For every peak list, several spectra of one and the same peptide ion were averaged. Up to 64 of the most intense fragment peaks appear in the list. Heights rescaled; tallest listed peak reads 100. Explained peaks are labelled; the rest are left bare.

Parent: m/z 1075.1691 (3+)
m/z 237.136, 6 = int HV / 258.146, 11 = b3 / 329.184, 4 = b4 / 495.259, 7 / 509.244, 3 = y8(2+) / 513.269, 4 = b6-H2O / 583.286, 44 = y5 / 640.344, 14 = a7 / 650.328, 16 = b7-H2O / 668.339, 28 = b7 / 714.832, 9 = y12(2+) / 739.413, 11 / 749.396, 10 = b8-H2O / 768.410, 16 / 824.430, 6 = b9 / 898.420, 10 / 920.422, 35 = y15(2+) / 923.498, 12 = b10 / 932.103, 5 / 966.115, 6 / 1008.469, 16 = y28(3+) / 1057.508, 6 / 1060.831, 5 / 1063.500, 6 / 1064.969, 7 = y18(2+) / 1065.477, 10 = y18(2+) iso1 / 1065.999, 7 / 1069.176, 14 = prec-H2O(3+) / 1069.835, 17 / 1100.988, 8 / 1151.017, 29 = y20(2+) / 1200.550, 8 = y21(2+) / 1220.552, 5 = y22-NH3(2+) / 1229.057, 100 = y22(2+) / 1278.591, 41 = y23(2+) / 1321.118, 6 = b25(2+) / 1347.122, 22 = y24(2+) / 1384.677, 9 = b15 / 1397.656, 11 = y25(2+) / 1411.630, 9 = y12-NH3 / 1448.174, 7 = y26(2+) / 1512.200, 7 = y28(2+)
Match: SIGATTHVGVTASSDTFYPGQERYDTYSGR
Posterior probability: 90%
Modifications: none
Formula: C139H207N39O50
Theoretical neutral mass: 3222.4854 Da
Intensity explained: 83%
From protein: Uridine phosphorylase (udp, P12758)
Organism: Escherichia coli

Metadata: Sample organism: Escherichia coli. The fragmentation method was HCD.